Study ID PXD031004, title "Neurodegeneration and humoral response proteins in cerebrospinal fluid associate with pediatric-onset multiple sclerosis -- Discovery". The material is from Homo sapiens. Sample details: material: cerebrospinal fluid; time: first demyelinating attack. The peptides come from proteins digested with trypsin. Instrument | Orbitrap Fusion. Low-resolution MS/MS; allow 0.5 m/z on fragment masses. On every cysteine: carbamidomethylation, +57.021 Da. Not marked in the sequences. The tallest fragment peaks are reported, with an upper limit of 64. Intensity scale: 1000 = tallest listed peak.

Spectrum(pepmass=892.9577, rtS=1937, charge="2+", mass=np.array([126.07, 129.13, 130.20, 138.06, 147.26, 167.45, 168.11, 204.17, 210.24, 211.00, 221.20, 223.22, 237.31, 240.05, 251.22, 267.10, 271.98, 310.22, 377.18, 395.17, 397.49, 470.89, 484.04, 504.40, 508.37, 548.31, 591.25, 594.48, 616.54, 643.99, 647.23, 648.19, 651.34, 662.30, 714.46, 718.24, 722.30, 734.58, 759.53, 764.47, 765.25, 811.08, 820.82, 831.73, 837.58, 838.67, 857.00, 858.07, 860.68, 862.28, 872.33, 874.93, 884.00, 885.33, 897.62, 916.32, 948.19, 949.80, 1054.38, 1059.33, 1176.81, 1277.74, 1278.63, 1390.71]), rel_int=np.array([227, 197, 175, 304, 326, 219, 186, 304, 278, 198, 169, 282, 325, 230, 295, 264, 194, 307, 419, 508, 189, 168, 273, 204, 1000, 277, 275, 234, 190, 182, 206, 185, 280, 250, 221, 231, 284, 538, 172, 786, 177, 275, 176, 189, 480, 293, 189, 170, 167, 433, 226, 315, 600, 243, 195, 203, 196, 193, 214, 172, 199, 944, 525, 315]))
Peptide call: KEHITLDTLSYSSYK
How sure: 99%
PTMs: none
Chemical formula: C80H125N19O27
Calculated monoisotopic mass: 1783.8992 Da
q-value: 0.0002
Protein match: Reelin (RELN, P78509)
Protein positions: 504-518
Protein's organism: Homo sapiens
Order not fixed by the main ion series: K1-E2, T8-L9, Y11-S12
Interpreted peaks: 129.13 is y1-H2O, 147.26 is y1, 240.05 is b2-H2O, 310.22 is y2, 377.18 is b3-H2O, 395.17 is b3, 397.49 is y3, 508.37 is b4, 591.25 is b5-H2O, 647.23 is y5, 722.30 is b6, 734.58 is y6, 764.47 is y13^2, 837.58 is b7, 838.67 is b7 iso1, 884.00 is prec-H2O^2, 1176.81 is y10, 1277.74 is y11, 1278.63 is y11 iso1, 1390.71 is y12